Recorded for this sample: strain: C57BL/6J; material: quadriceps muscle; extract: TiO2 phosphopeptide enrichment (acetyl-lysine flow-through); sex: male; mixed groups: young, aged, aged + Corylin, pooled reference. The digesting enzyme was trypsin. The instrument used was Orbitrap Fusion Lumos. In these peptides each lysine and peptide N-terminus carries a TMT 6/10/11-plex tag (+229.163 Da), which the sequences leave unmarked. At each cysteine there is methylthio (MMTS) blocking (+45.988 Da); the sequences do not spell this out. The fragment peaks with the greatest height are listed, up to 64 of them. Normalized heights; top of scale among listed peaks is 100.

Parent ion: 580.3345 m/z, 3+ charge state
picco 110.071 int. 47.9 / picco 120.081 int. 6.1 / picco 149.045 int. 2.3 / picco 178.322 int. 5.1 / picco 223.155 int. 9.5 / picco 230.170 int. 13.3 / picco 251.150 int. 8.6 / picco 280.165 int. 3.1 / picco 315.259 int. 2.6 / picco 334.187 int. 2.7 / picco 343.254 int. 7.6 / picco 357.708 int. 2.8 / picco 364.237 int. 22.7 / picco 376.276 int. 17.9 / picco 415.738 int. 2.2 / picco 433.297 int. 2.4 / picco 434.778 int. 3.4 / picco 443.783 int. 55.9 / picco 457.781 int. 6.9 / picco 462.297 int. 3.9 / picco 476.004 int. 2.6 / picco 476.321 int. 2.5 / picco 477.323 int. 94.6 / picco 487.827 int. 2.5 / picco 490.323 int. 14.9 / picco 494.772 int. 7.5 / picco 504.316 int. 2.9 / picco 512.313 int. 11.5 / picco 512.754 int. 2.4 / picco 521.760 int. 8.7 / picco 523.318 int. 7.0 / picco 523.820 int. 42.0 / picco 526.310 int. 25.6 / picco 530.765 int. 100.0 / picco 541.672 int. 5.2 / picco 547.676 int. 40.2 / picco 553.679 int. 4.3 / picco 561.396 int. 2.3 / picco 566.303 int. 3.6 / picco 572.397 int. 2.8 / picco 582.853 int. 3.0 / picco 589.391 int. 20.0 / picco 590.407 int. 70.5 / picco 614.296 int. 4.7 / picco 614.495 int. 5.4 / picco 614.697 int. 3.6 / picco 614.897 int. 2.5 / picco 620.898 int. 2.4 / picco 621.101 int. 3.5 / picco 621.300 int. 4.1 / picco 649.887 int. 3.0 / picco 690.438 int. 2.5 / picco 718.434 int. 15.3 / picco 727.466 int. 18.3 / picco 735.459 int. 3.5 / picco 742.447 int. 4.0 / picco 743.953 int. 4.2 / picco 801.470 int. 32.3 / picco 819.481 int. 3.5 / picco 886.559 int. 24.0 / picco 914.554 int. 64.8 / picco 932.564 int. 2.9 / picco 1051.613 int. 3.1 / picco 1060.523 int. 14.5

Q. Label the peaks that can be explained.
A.
* 376.276 = y1+
* 477.323 = y2+
* 590.407 = y3+
* 727.466 = y4+
* 364.237 = y4++
* 343.254 = b1+
* 490.323 = b2+
* 589.391 = b3+
* 718.434 = b4+
* 572.397 = y3-H2O+
* 462.297 = y6-H3PO4++
* 649.887 = y9-H3PO4++
* 801.470 = b5-H3PO4+
* 914.554 = b6-H3PO4+
* 1051.613 = b7-H3PO4+
* 526.310 = b7-H3PO4++
* 582.853 = b8-H3PO4++
* 315.259 = a1+
* 561.396 = a3+
* 690.438 = a4+
* 547.676 = precursor-H3PO4+++
* 223.155 = int LH-CO
* 251.150 = int LH
* 110.071 = Imm-H
* 120.081 = Imm-F
* 230.170 = whole tag

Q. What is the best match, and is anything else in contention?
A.
  LFVET[+79.9663]LHITK: confident, 99%

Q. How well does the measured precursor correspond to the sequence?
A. Referenced to the computed m/z of 580.3351, the error is -1.1 ppm.

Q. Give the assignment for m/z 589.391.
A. mz=589.391; ion=b3+; description=the first 3 residues (LFV), charge 1+

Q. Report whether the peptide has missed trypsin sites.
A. None present.

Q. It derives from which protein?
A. Titin (Ttn, A2ASS6), residues 2883 to 2892.